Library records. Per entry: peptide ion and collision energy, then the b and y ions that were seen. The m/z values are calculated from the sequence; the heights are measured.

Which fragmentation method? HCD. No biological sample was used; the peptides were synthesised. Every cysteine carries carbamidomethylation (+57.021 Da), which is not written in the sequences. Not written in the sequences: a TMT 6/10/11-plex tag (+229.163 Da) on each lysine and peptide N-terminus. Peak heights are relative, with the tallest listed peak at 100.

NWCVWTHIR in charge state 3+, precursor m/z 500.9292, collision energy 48
175.119 46 = y1; 213.135 10 = y3^2; 288.203 20 = y2; 344.213 100 = b1; 425.262 17 = y3; 526.310 36 = y4; 530.292 29 = b2; 690.323 25 = b3; 712.389 17 = y5; 789.392 3 = b4;
811.457 4 = y6

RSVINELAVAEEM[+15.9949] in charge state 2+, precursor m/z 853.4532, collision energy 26
166.053 22 = y1; 295.096 23 = y2; 386.271 2 = b1; 424.138 8 = y3; 464.774 5 = b6^2; 473.303 1 = b2; 495.176 31 = y4; 521.316 7 = b7^2; 556.835 27 = b8^2; 572.372 3 = b3;
594.244 11 = y5; 606.369 49 = b9^2; 641.888 37 = b10^2; 665.281 7 = y6; 685.456 7 = b4; 706.409 70 = b11^2; 770.930 100 = b12^2; 799.499 5 = b5; 928.541 7 = b6; 1041.625 10 = b7;
1112.662 13 = b8; 1211.731 20 = b9; 1282.768 10 = b10; 1411.811 7 = b11; 1540.853 3 = b12

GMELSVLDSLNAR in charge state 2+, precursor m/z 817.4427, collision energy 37
175.119 25 = y1; 246.156 6 = y2; 287.192 14 = b1; 360.199 4 = y3; 418.232 13 = b2; 473.283 3 = y4; 547.275 36 = b3; 560.315 100 = y5; 660.359 21 = b4; 675.342 7 = y6;
747.391 30 = b5; 788.426 9 = y7; 846.459 27 = b6; 887.495 6 = y8; 959.543 11 = b7; 974.527 15 = y9; 1074.570 35 = b8; 1087.611 14 = y10; 1161.602 9 = b9; 1216.653 7 = y11;
1274.686 2 = b10; 1347.694 4 = y12; 1388.729 3 = b11; 1459.766 6 = b12

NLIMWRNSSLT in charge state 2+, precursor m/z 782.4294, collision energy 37
120.066 4 = y1; 233.150 8 = y2; 344.213 93 = b1; 457.297 89 = b2; 522.305 40 = b6^2; 570.381 89 = b3; 579.326 16 = b7^2; 622.842 13 = b8^2; 666.358 73 = b9^2; 677.358 14 = y6;
701.422 100 = b4; 722.900 60 = b10^2; 863.437 20 = y7; 887.501 30 = b5; 994.477 38 = y8; 1107.562 28 = y9; 1220.646 19 = y10

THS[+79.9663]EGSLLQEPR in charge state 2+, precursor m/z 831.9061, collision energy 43
175.119 25 = y1; 272.172 100 = y2; 331.218 23 = b1; 401.214 3 = y3; 450.251 2 = y8^2; 468.277 11 = b2; 529.273 5 = y4; 642.357 4 = y5; 755.441 3 = y6; 842.473 3 = y7;
899.495 15 = y8; 1028.537 5 = y9